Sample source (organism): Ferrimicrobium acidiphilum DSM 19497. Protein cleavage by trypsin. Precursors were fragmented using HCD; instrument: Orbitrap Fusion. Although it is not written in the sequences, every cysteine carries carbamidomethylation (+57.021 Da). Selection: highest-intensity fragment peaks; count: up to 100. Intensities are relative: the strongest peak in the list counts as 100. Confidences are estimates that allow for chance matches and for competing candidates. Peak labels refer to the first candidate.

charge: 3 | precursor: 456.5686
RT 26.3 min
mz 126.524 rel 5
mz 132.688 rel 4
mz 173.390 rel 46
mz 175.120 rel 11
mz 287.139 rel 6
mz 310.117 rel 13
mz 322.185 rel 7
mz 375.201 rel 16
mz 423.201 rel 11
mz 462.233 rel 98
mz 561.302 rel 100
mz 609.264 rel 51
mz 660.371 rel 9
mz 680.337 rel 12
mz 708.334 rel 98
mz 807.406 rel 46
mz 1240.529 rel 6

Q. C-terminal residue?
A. R (arginine).

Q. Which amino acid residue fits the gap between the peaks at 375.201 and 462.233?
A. The difference is 87.032, which corresponds to serine (S), residue mass 87.032.

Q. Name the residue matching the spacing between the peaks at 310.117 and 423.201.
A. Between the peaks lies a gap of 113.084, matching leucine or isoleucine (L/I), for which the residue mass is 113.084.

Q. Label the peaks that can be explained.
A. y(1) at 175.12; y(3) at 375.20; y(4) at 462.23; y(5) at 561.30; y(6) at 660.37; b(3) at 310.12; b(4) at 423.20; b(6) at 609.26; b(7) at 708.33; b(8) at 807.41; y(2)-NH3 at 287.14; a(7) at 680.34

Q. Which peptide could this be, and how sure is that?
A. DGHLGEVVVSAER (confidence 99%)